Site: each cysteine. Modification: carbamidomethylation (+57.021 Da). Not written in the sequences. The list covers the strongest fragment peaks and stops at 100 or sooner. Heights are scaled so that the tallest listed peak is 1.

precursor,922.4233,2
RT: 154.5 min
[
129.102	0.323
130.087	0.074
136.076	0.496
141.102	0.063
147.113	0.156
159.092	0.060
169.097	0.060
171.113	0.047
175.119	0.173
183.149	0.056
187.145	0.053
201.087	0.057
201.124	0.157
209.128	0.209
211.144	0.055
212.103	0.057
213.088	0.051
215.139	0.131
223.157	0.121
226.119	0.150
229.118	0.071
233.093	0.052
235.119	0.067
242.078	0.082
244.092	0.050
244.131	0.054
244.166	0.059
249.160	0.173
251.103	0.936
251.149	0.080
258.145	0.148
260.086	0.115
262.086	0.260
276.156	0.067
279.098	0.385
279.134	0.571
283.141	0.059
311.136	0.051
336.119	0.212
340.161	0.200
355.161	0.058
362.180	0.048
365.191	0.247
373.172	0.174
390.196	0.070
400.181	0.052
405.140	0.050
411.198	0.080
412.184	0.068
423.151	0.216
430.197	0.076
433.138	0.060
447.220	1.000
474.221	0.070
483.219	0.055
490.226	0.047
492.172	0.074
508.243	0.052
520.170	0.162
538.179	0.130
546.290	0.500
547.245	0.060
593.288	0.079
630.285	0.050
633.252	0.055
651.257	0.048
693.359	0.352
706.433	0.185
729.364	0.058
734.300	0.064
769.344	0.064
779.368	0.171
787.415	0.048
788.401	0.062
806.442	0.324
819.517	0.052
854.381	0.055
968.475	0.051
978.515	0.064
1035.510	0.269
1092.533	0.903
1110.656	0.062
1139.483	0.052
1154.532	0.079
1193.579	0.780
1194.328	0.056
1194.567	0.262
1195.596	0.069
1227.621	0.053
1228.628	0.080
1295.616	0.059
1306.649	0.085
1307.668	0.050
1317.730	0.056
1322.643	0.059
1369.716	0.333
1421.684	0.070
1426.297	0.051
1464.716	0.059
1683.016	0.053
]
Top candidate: N[+0.9840]YGSDLTGGGDLFVGNEK [0.99]
Mods: deamidation on N1
Calculated mass: 1842.8272 Da
Error: +2.6 ppm
Intensity explained: 59%
Measured neutral mass: 1842.832 Da
Labelled peaks: 129.102 -> y1-H2O | 130.087 -> y1-NH3 | 136.076 -> imm. Y | 147.113 -> y1 | 187.145 -> int LT-CO | 201.124 -> int DL-CO | 215.139 -> int LT | 229.118 -> int DL | 242.078 -> int GSD-H2O | 244.092 -> int NE | 251.103 -> a2 | 258.145 -> y2-H2O | 260.086 -> int GSD | 276.156 -> y2 | 279.098 -> b2 | 336.119 -> b3 | 373.172 -> y3-NH3 | 390.196 -> y3 | 400.181 -> int VGNE | 405.140 -> b4-H2O | 423.151 -> b4 | 430.197 -> y4-NH3 | 447.220 -> y4 | 520.170 -> b5-H2O | 538.179 -> b5 | 546.290 -> y5 | 633.252 -> b6-H2O | 651.257 -> b6 | 693.359 -> y6 | 734.300 -> b7-H2O | 806.442 -> y7 | 1035.510 -> y10 | 1092.533 -> y11 | 1193.579 -> y12 | 1421.684 -> y14

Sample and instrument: Source species: Homo sapiens. Recorded for this sample: material: colon mucosa biopsy (sigmoid); clinical group: healthy control; method: nanoLC C18, Q Exactive Plus, positive DDA, label-free. These are HCD spectra.